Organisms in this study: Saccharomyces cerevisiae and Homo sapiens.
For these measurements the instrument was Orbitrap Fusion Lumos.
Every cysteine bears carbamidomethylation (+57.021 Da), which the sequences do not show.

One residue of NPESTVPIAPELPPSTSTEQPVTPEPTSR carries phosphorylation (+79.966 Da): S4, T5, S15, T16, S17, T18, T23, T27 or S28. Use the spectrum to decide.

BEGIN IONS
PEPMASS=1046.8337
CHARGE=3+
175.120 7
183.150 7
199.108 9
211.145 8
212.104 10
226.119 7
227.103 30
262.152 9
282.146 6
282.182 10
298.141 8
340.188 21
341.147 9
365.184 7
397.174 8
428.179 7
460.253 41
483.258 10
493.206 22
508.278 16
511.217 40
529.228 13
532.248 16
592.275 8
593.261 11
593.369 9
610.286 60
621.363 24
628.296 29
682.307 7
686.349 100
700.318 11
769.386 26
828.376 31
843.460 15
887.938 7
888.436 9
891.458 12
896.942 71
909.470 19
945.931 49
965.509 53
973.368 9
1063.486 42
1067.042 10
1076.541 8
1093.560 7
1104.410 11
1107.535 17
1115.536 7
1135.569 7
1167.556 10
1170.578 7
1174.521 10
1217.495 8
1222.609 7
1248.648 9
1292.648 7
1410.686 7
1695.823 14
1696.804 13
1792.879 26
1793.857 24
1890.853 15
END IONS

The fragment evidence, y4 at 460.253 and y6 at 686.349, agrees with T23 but not with T27. Localization to T23 is in line with y9++ at 532.248 and y9 at 1063.486; localization to T18 is not. y2 at 262.152, y4 at 460.253 and y6 at 686.349 will fit T23 but will not fit S28. T23 carries the modification: NPESTVPIAPELPPSTSTEQPVT[Phospho]PEPTSR.

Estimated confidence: 99%
Assigned peaks:
mz,ion
175.120,y1
183.150,internal-PI-CO
199.108,internal-PT
211.145,internal-PI
212.104,b2
226.119,internal-QP
227.103,internal-PE
262.152,y2
282.146,internal-PPS
282.182,internal-PIA
298.141,internal-APE
340.188,internal-PEL
341.147,b3
428.179,b4
460.253,y4
483.258,y9-H3PO4++
508.278,internal-PIAPE
511.217,b5-H2O
529.228,b5
532.248,y9++
610.286,b6-H2O
621.363,internal-PIAPEL
628.296,b6
686.349,y6
769.386,y7-H3PO4
891.458,b9-H2O
896.942,y17-H3PO4++
909.470,b9
945.931,y17++
965.509,y9-H3PO4
1063.486,y9
1093.560,y10-H3PO4
1135.569,b11
1174.521,y10-NH3
1222.609,y11-H3PO4
1248.648,b12
1410.686,y13-H3PO4
1695.823,y16-H3PO4
1696.804,y16-H3PO4 13C
1792.879,y17-H3PO4
1793.857,y17-H3PO4 13C
1890.853,y17